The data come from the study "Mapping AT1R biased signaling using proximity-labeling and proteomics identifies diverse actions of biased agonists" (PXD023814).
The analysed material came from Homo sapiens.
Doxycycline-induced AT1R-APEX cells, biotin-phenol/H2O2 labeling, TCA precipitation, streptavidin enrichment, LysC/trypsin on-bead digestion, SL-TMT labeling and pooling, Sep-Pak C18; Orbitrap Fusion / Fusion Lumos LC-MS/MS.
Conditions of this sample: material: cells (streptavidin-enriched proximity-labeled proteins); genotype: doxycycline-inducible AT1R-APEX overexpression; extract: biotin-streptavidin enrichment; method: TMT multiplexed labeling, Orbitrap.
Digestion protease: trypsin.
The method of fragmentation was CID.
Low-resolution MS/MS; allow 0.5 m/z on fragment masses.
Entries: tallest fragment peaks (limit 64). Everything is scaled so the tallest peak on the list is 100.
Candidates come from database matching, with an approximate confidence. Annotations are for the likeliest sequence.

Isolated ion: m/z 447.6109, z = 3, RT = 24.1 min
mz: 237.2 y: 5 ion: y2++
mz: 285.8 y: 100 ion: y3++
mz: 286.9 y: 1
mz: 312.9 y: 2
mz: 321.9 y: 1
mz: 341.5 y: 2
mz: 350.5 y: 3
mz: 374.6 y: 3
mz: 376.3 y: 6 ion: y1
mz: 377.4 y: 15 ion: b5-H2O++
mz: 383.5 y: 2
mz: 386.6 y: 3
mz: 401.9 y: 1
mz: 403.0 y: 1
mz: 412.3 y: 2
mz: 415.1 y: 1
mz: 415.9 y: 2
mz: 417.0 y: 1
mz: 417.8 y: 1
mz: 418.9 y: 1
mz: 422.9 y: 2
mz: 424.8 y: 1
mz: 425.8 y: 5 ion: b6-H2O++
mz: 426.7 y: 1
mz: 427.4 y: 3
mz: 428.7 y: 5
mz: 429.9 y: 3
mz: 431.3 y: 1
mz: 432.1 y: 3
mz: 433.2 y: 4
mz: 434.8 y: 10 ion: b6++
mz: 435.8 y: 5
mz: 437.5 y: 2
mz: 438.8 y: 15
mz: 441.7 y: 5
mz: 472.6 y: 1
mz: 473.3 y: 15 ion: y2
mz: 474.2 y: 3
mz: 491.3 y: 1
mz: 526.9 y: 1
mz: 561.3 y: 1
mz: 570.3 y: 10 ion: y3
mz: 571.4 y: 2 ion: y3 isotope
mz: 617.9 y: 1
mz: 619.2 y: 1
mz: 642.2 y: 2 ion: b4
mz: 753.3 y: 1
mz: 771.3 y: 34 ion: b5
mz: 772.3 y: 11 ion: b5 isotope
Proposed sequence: (tmt)-ITPTEPPK(tmt) (probable, 95%)
Elemental formula: C56[13C]8H107N11[15N]2O17
Theoretical neutral mass: 1339.8117 Da
Cleavages seen: 4 of 7
Protein match: Intersectin-1 (ITSN1, Q15811)
Protein positions: 1143-1150
Organism: Homo sapiens
Measured neutral mass: 1339.811 Da